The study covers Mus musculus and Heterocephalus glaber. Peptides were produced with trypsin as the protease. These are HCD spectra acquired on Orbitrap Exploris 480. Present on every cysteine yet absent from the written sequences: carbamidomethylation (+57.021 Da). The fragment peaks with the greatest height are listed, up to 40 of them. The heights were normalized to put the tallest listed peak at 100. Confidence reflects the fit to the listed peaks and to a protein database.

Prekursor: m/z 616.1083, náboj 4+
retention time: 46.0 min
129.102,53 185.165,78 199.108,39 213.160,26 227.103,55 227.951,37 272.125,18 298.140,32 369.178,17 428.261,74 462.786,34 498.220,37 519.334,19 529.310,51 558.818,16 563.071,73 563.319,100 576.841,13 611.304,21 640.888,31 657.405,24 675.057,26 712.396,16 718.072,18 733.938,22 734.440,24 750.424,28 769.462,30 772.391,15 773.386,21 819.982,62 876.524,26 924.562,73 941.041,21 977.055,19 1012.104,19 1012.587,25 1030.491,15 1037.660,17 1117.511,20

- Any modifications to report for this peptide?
  No, none.

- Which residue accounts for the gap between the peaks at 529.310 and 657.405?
  For a gap of 128.095, the match is lysine (K), with residue mass 128.095.

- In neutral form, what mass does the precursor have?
  2460.404 Da, i.e. (m/z − 1.00728) × 4.

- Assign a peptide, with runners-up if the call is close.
  1. LVPEAAEITASVKDLPGLKTPVGR, probability 99%

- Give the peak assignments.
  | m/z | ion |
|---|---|
| 428.261 | y4 |
| 529.310 | y5 |
| 657.405 | y6 |
| 924.562 | y9 |
| 462.786 | y9++ |
| 576.841 | y11++ |
| 640.888 | y12++ |
| 733.938 | y14++ |
| 769.462 | y15++ |
| 819.982 | y16++ |
| 876.524 | y17++ |
| 941.041 | y18++ |
| 675.057 | y20+++ |
| 718.072 | y21+++ |
| 750.424 | y22+++ |
| 563.071 | y22++++ |
| 213.160 | b2 |
| 563.319 | b6-H2O |
| 185.165 | a2 |
| 199.108 | internal TP |
| 227.103 | internal PE |
| 272.125 | internal EAA |
| 298.140 | internal PEA |
| 369.178 | internal PEAA |
| 498.220 | internal PEAAE |
| 611.304 | internal PEAAEI |
| 734.440 | y14++ isotope |